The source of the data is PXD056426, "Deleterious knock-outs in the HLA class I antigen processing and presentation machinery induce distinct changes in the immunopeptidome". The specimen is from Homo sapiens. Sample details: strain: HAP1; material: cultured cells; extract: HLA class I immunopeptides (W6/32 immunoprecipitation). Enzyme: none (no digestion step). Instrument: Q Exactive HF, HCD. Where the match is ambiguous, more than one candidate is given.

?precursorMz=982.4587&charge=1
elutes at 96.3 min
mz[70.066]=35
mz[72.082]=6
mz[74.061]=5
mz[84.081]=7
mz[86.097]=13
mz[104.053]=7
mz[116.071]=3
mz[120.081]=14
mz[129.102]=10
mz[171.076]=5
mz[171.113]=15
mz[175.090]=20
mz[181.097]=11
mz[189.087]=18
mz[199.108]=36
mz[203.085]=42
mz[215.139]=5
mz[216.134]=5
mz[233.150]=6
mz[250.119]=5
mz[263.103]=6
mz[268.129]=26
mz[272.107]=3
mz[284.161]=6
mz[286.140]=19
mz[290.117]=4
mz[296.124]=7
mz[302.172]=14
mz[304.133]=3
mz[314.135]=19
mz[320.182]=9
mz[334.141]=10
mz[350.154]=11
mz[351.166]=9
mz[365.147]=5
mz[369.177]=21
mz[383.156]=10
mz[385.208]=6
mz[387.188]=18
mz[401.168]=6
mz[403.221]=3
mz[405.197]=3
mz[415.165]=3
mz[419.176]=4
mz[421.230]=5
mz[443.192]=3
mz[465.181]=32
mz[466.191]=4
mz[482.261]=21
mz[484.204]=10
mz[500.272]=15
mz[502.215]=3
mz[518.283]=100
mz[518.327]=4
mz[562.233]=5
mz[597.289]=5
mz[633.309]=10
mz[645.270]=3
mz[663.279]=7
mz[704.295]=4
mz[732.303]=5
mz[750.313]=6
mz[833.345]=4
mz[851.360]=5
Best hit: MAFDPTSTL
ID confidence: confident
Other possibilities: none in contention
Mods: none
Molecular formula: C43H67N9O15S
Error: +3.8 ppm
Bonds covered: 7 of 8
Protein's organism: Homo sapiens
Order not shown by the fragments: M1-A2
Interpreted peaks: 70.066 [imm(P)]; 74.061 [imm(T)]; 86.097 [imm(L/I)]; 104.053 [imm(M)]; 120.081 [imm(F)]; 171.076 [internal-TS-H2O]; 171.113 [internal-PT-CO]; 175.090 [a2]; 181.097 [internal-PT-H2O]; 189.087 [internal-TS]; 199.108 [internal-PT]; 203.085 [b2]; 215.139 [y2-H2O]; 233.150 [y2]; 263.103 [internal-FD]; 268.129 [internal-PTS-H2O]; 286.140 [internal-PTS]; 296.124 [internal-DPT-H2O]; 302.172 [y3-H2O]; 314.135 [internal-DPT]; 320.182 [y3]; 334.141 [internal-AFD]; 350.154 [b3]; 387.188 [internal-PTST]; 401.168 [internal-DPTS]; 403.221 [y4-H2O]; 421.230 [y4]; 465.181 [b4]; 500.272 [y5-H2O]; 518.283 [y5]; 562.233 [b5]; 633.309 [y6]; 645.270 [b6-H2O]; 663.279 [b6]; 732.303 [b7-H2O]; 750.313 [b7]; 833.345 [b8-H2O]; 851.360 [b8]